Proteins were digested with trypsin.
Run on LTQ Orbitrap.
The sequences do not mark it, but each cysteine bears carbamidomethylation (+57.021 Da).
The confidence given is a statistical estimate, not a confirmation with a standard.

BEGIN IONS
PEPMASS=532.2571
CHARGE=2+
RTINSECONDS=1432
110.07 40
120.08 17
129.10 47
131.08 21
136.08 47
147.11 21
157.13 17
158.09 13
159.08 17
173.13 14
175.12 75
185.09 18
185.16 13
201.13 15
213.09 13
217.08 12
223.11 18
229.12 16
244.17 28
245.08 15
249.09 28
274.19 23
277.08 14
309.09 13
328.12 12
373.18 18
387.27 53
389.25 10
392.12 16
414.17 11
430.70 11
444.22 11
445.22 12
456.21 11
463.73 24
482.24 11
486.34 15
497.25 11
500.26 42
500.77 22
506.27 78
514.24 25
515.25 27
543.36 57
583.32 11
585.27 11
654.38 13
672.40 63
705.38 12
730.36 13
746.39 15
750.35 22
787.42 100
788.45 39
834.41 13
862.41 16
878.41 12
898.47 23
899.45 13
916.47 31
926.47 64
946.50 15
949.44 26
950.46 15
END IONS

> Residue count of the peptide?
It has 9 residues.

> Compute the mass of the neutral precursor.
Mass (neutral) 1062.500 Da, computed as (m/z − 1.00728) × 2.

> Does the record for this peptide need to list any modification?
Yes, oxidation on M1.

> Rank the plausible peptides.
M(+15.99)EDEGVLVR [very high, 99%]

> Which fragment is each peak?
175.12	y1
274.19	y2
387.27	y3
486.34	y4
543.36	y5
672.40	y6
787.42	y7
916.47	y8
277.08	b2
392.12	b3
158.09	y1-NH3
898.47	y8-H2O
899.45	y8-NH3
213.09	b2-CH4SO
249.09	a2
500.26	p-CH4SO^2+

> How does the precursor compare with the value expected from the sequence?
Taking 532.2581 as the calculated m/z, the error equals -1.8 ppm.

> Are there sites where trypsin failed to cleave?
No, none.

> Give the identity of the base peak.
The peak at m/z 787.42 is assigned to y7, which represents the last 7 residues (DEGVLVR), charge 1+.